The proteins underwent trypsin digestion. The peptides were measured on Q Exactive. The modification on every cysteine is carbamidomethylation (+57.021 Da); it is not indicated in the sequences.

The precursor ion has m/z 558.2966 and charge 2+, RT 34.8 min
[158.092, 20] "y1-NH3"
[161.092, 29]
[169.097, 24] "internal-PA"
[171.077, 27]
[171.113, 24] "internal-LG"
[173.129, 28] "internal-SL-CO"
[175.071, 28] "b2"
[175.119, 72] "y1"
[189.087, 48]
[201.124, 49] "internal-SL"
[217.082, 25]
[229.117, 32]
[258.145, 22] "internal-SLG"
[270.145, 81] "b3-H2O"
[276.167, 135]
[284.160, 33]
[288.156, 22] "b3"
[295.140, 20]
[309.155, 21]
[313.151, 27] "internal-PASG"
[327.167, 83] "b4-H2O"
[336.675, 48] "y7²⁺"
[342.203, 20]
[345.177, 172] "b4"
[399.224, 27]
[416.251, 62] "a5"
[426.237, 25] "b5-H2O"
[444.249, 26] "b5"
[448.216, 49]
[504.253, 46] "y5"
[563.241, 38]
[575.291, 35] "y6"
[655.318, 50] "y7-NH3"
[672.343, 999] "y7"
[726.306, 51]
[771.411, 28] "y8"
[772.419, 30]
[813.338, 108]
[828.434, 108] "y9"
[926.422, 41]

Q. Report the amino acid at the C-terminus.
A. Arginine, R.

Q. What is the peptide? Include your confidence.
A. SSLGVPASGNAR (99%)